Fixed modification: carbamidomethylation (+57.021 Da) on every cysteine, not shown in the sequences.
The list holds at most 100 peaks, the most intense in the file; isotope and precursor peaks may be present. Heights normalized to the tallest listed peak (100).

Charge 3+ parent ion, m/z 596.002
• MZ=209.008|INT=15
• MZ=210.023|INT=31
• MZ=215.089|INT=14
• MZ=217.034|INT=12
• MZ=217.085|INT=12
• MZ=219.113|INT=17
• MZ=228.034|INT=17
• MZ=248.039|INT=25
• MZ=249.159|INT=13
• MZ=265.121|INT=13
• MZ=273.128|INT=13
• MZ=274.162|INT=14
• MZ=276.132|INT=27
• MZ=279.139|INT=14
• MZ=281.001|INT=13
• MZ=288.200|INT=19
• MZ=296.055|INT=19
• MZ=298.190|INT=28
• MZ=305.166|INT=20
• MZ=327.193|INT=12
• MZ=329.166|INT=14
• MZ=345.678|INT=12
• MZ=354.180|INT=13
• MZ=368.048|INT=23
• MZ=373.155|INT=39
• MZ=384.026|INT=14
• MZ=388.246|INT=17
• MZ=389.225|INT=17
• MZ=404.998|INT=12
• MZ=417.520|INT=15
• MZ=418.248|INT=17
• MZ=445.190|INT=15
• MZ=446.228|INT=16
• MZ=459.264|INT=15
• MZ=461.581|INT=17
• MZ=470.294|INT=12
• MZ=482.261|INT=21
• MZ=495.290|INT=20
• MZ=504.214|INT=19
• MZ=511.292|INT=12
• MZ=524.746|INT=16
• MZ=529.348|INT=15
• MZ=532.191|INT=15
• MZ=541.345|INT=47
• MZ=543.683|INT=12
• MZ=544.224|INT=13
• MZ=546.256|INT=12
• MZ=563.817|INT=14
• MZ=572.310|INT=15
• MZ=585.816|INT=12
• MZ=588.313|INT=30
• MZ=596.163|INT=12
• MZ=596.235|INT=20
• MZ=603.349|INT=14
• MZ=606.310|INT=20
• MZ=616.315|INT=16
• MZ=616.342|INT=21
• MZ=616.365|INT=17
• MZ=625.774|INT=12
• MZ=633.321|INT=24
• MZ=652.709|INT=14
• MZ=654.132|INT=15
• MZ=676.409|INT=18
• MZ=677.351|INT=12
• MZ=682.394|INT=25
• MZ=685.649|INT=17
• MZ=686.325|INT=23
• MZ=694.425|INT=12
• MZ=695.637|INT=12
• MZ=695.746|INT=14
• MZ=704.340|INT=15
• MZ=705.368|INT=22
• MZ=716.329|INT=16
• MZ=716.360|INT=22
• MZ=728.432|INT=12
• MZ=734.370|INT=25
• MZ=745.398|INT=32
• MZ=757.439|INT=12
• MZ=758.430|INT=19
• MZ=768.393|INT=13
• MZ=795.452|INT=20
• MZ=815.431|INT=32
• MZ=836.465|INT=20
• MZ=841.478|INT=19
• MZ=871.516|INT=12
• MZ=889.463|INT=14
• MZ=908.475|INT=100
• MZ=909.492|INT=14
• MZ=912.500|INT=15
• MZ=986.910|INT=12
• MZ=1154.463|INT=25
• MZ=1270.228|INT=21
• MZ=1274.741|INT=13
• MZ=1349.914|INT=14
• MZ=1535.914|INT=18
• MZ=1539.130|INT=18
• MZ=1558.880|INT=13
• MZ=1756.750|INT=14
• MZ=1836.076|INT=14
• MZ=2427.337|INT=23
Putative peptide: EFGRVDVLINNAGILR
Certainty: highly likely, 90%
Runners-up: none found
PTMs: none | Formula: C79H132N24O23 | Monoisotopic mass: 1784.9897 Da | Matched intensity: 5% | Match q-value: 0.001 | Protein's organism: Saccharomyces cerevisiae | Precursor neutral mass: 1784.984 Da
Peak identities:
288.20,y2
529.35,y5
572.31,b10 2+
686.33,b6-H2O
704.34,b6
757.44,y7

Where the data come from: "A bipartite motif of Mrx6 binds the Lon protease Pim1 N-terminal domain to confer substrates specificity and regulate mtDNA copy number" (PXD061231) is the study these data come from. Source organism: Saccharomyces cerevisiae. Digest: trypsin. Mass spectrometer: impact II. Note that fragments of known charge are reported as if singly charged.